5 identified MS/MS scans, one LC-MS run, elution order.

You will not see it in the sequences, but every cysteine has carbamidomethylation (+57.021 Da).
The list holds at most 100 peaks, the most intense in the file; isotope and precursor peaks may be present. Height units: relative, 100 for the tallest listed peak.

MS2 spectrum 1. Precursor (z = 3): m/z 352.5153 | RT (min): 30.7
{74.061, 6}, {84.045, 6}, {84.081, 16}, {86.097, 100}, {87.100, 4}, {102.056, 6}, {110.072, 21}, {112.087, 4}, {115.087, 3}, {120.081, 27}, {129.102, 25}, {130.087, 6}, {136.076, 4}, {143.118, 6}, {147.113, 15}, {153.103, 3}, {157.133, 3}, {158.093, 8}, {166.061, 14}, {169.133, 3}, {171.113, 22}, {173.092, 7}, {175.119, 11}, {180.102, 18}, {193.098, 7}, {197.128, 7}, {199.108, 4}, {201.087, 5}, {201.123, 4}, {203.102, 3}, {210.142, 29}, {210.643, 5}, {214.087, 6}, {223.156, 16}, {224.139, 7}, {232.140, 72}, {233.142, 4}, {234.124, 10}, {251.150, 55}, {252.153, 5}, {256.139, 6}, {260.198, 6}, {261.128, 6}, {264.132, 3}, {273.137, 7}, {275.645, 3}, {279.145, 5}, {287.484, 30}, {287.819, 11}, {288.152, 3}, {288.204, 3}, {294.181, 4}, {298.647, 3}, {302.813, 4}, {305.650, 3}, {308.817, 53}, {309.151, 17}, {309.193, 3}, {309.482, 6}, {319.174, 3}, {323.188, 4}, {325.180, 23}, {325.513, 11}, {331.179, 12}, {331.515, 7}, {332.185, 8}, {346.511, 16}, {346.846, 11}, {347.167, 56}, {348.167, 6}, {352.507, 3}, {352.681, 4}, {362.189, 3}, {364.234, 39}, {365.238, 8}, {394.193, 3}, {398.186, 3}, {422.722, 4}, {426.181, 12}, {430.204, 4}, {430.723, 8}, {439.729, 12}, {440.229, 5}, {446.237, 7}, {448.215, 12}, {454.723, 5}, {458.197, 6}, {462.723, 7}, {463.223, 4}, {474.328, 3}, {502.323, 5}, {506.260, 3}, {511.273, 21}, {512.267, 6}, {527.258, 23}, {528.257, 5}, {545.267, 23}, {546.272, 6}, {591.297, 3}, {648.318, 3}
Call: LHIM[+15.9949]PTDGR, 99%
Modified residues: oxidation on M4
Chemical formula: C44H74N14O14S
Source protein: Fibronectin type-III domain-containing protein (WBGene00107389, A0A8R1UDF7)
Order not fixed by the main ion series: L1-H2
Peak assignments:
175.12	y(1)
232.14	y(2)
347.17	y(3)
448.22	y(4)
545.27	y(5)
273.14	y(5)^2+
251.15	b(2)
364.23	b(3)
511.27	b(4)
256.14	b(4)^2+
158.09	y(1)-NH3
430.20	y(4)-H2O
527.26	y(5)-H2O
264.13	y(5)-H2O^2+
394.19	y(7)-H2O^2+
462.72	y(8)-H2O^2+
223.16	a(2)
346.51	parent-H2O^3+
171.11	internal-PT-CO
199.11	internal-PT
261.13	internal-IM[+15.9949]
398.19	internal-HIM[+15.9949]
74.06	T immonium
86.10	L/I immonium
110.07	H immonium
112.09	R-NH3 immonium
87.10	L/I immonium iso1
233.14	y(2) iso1
252.15	b(2) iso1
346.85	parent-H2O^3+ iso1
348.17	y(3) iso1
365.24	b(3) iso1
463.22	y(8)-H2O^2+ iso1
528.26	y(5)-H2O iso1
546.27	y(5) iso1

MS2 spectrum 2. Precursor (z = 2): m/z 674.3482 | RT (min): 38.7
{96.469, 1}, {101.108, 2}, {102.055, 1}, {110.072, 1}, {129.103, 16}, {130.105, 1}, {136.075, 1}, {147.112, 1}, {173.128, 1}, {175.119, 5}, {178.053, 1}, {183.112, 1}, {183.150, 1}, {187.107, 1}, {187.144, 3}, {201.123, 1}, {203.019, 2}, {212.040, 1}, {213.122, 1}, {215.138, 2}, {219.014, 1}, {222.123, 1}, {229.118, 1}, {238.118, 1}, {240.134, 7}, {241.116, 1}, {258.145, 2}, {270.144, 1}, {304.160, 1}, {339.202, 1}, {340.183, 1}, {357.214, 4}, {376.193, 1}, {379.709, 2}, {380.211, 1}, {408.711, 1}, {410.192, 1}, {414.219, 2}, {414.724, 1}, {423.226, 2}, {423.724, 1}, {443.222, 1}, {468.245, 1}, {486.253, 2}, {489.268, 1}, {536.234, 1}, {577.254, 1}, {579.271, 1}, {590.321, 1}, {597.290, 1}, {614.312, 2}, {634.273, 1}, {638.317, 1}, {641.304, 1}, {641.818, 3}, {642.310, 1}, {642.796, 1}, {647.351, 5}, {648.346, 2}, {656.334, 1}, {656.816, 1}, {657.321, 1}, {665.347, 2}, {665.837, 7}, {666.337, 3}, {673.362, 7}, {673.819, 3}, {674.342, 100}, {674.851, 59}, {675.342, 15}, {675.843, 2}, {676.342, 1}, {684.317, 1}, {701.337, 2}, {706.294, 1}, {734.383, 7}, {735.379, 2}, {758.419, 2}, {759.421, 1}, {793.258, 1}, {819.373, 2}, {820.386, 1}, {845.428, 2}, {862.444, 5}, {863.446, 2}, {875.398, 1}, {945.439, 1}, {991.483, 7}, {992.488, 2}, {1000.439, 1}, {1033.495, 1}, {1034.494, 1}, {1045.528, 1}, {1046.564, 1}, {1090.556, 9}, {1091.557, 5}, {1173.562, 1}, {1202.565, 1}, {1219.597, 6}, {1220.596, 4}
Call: KEVEQSPFVER, 99%
Modified residues: none
Chemical formula: C59H94N16O20
Source protein: Histidine kinase/HSP90-like ATPase domain-containing protein (WBGene00106324, A0A8R1UBC7)
Order not fixed by the main ion series: P7-V9
Peak assignments:
175.12	y(1)
304.16	y(2)
647.35	y(5)
734.38	y(6)
862.44	y(7)
991.48	y(8)
1090.56	y(9)
1219.60	y(10)
258.15	b(2)
357.21	b(3)
486.25	b(4)
614.31	b(5)
701.34	b(6)
1173.56	b(10)
845.43	y(7)-NH3
1202.57	y(10)-NH3
240.13	b(2)-H2O
241.12	b(2)-NH3
339.20	b(3)-H2O
340.18	b(3)-NH3
468.25	b(4)-H2O
597.29	b(5)-NH3
684.32	b(6)-NH3
101.11	a(1)
665.35	parent-H2O^2+
665.84	parent-NH3^2+
201.12	internal-EV-CO
229.12	internal-EV
102.06	E immonium
666.34	parent-NH3^2+ iso1
863.45	y(7) iso1
992.49	y(8) iso1
1091.56	y(9) iso1
1220.60	y(10) iso1

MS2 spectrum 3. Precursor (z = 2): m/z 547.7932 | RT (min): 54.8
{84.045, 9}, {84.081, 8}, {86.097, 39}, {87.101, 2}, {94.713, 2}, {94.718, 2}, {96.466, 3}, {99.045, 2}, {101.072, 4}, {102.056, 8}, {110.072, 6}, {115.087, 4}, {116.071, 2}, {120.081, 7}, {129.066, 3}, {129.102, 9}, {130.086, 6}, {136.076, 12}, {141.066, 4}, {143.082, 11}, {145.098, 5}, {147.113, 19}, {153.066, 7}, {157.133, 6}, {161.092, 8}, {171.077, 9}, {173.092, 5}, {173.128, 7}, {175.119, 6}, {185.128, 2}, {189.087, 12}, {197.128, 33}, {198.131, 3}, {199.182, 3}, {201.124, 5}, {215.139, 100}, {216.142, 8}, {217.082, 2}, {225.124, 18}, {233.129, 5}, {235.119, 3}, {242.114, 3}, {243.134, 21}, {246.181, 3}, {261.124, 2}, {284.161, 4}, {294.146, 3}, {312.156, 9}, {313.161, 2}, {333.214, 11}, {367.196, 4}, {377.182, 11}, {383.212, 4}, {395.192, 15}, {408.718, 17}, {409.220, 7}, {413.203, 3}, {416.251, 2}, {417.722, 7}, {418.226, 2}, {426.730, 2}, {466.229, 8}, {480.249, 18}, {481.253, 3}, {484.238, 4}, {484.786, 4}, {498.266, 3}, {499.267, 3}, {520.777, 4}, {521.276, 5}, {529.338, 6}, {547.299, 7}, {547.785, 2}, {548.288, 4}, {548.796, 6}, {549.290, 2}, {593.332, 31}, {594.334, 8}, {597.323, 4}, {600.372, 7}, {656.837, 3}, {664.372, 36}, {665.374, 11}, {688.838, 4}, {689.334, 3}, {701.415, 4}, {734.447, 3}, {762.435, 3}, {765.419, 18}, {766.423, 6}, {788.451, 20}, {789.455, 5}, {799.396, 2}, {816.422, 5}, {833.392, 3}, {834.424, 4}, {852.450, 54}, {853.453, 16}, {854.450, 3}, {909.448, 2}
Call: ELSTALM[+15.9949]SVK, 99%
Modified residues: oxidation on M7
Chemical formula: C46H83N11O17S
Source protein: Sel-9 (WBGene00091877, A0A454XPQ7)
Order not fixed by the main ion series: E1-L2
Peak assignments:
147.11	y(1)
246.18	y(2)
333.21	y(3)
480.25	y(4)
593.33	y(5)
664.37	y(6)
765.42	y(7)
383.21	y(7)^2+
852.45	y(8)
426.73	y(8)^2+
243.13	b(2)
129.10	y(1)-H2O
130.09	y(1)-NH3
416.25	y(4)-CH4SO
529.34	y(5)-CH4SO
600.37	y(6)-CH4SO
701.42	y(7)-CH4SO
788.45	y(8)-CH4SO
417.72	y(8)-H2O^2+
225.12	b(2)-H2O
312.16	b(3)-H2O
413.20	b(4)-H2O
484.24	b(5)-H2O
597.32	b(6)-H2O
102.06	a(1)
215.14	a(2)
145.10	internal-TA-CO
157.13	internal-AL-CO
161.09	internal-ST-CO
171.08	internal-ST-H2O
173.09	internal-TA
173.13	internal-LS-CO
185.13	internal-AL
189.09	internal-ST
201.12	internal-LS
84.05	E-H2O immonium
84.08	K-NH3 immonium
86.10	L/I immonium
87.10	L/I immonium iso1
216.14	a(2) iso1
313.16	b(3)-H2O iso1
418.23	y(8)-H2O^2+ iso1
481.25	y(4) iso1
594.33	y(5) iso1
665.37	y(6) iso1
766.42	y(7) iso1
789.46	y(8)-CH4SO iso1
853.45	y(8) iso1
854.45	y(8) iso2

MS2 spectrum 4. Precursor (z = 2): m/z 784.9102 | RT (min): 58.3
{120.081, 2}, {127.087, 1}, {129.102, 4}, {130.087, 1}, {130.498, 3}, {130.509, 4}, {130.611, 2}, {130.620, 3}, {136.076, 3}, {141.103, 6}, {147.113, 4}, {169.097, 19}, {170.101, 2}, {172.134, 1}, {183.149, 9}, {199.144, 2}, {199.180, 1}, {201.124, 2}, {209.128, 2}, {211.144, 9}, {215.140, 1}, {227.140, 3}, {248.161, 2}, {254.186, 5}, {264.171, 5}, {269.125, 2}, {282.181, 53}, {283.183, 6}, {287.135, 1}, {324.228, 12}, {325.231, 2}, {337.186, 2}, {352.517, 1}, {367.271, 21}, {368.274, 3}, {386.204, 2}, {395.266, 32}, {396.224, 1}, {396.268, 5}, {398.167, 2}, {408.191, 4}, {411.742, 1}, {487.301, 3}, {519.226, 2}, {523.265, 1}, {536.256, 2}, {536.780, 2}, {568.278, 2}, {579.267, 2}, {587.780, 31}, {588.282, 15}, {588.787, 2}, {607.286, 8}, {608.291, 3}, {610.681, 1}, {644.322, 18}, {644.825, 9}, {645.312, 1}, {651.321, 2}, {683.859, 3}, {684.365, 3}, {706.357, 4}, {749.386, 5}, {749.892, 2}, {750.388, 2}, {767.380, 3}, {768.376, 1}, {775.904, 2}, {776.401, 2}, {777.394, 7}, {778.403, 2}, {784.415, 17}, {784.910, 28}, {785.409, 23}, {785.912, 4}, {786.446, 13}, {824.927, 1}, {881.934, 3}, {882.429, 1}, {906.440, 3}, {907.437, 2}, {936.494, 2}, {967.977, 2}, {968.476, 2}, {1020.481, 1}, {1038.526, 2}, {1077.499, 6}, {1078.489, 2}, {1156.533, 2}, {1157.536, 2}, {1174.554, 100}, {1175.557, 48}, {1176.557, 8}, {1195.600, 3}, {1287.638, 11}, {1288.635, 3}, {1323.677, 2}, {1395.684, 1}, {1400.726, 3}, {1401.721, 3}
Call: APILPGNEAVAQCTK, 99%
Modified residues: only the fixed ones
Chemical formula: C67H113N19O22S
Source protein: Lam-2 (WBGene00276112, A0A2A6CR85)
Order not fixed by the main ion series: none
Peak assignments:
147.11	y(1)
248.16	y(2)
408.19	y(3)
536.26	y(4)
607.29	y(5)
706.36	y(6)
777.39	y(7)
906.44	y(8)
1020.48	y(9)
1077.50	y(10)
1174.55	y(11)
587.78	y(11)^2+
1287.64	y(12)
644.32	y(12)^2+
1400.73	y(13)
749.39	y(14)^2+
169.10	b(2)
282.18	b(3)
395.27	b(4)
129.10	y(1)-H2O
130.09	y(1)-NH3
519.23	y(4)-NH3
1156.53	y(11)-H2O
1157.54	y(11)-NH3
579.27	y(11)-NH3^2+
264.17	b(3)-H2O
141.10	a(2)
254.19	a(3)
367.27	a(4)
775.90	parent-H2O^2+
784.91	parent^2+
183.15	internal-PI-CO
211.14	internal-PI
269.13	internal-PGN
324.23	internal-PIL
398.17	internal-PGNE
170.10	b(2) iso1
283.18	b(3) iso1
325.23	internal-PIL iso1
368.27	a(4) iso1
396.27	b(4) iso1
588.28	y(11)^2+ iso1
588.79	y(11)^2+ iso2
608.29	y(5) iso1
644.83	y(12)^2+ iso1
749.89	y(14)^2+ iso1
750.39	y(14)^2+ iso2
776.40	parent-H2O^2+ iso1
778.40	y(7) iso1
785.41	parent^2+ iso1
785.91	parent^2+ iso2
907.44	y(8) iso1
1175.56	y(11) iso1
1176.56	y(11) iso2
1288.64	y(12) iso1
1401.72	y(13) iso1

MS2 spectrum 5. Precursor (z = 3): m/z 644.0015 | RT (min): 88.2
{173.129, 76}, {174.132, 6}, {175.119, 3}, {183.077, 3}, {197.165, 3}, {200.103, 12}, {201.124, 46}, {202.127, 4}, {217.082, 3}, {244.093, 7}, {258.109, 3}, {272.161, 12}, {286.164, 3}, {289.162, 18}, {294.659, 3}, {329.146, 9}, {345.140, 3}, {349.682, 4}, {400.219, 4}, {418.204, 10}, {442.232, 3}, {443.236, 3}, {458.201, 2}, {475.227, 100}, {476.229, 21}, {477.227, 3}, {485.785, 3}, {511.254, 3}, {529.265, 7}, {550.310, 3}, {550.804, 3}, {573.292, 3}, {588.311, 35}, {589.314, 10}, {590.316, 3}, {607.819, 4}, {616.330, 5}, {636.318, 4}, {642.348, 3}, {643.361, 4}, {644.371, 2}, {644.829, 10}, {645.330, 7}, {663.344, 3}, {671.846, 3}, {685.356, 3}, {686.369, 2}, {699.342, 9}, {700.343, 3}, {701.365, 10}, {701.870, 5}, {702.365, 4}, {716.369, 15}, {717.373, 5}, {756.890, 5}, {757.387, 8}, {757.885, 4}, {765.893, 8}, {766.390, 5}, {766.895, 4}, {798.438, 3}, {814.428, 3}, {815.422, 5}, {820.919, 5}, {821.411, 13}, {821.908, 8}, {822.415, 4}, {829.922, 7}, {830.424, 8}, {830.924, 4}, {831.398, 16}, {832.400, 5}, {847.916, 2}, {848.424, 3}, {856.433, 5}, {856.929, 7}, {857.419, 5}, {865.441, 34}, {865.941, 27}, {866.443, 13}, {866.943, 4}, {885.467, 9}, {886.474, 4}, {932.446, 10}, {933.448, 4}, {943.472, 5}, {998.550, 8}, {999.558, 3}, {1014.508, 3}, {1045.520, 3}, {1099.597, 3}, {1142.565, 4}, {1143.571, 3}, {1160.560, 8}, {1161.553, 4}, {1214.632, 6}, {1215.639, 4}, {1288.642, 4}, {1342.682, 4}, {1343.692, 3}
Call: SLAQEIKDLTDQLGEGGR, 99%
Modified residues: none
Chemical formula: C80H136N24O31
Source protein: Unc-54 (WBGene00117763, A0A2A6B7G8)
Order not fixed by the main ion series: S1-L2
Peak assignments:
175.12	y(1)
289.16	y(3)
418.20	y(4)
475.23	y(5)
588.31	y(6)
294.66	y(6)^2+
716.37	y(7)
831.40	y(8)
932.45	y(9)
1045.52	y(10)
1160.56	y(11)
1288.64	y(12)
701.37	y(13)^2+
765.89	y(14)^2+
829.92	y(15)^2+
865.44	y(16)^2+
201.12	b(2)
272.16	b(3)
400.22	b(4)
529.27	b(5)
642.35	b(6)
885.47	b(8)
998.55	b(9)
1099.60	b(10)
550.31	b(10)^2+
1214.63	b(11)
607.82	b(11)^2+
1342.68	b(12)
671.85	b(12)^2+
756.89	b(14)^2+
821.41	b(15)^2+
458.20	y(5)-NH3
699.34	y(7)-NH3
349.68	y(7)-H2O^2+
636.32	y(12)-NH3^2+
757.39	y(14)-NH3^2+
820.92	y(15)-H2O^2+
856.43	y(16)-H2O^2+
856.93	y(16)-NH3^2+
511.25	b(5)-H2O
173.13	a(2)
200.10	internal-AQ
217.08	internal-TD
244.09	internal-DQ
258.11	internal-QE
329.15	internal-AQE
345.14	internal-TDQ
442.23	internal-LAQE
174.13	a(2) iso1
202.13	b(2) iso1
476.23	y(5) iso1
589.31	y(6) iso1
590.32	y(6) iso2
700.34	y(7)-NH3 iso1
701.87	y(13)^2+ iso1
702.37	y(13)^2+ iso2
717.37	y(7) iso1
757.89	y(14)-NH3^2+ iso1
766.39	y(14)^2+ iso1
766.90	y(14)^2+ iso2
821.91	b(15)^2+ iso1
822.42	b(15)^2+ iso2
830.42	y(15)^2+ iso1
830.92	y(15)^2+ iso2
832.40	y(8) iso1
865.94	y(16)^2+ iso1
866.44	y(16)^2+ iso2
866.94	y(16)^2+ iso3
886.47	b(8) iso1
933.45	y(9) iso1
999.56	b(9) iso1
1161.55	y(11) iso1
1215.64	b(11) iso1
1343.69	b(12) iso1

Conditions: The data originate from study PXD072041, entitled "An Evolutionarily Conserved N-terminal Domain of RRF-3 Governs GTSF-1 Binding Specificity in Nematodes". The study's record names Caenorhabditis briggsae and Pristionchus pacificus. The proteins had been digested by trypsin. Spectra from Q Exactive Plus, fragmentation method HCD.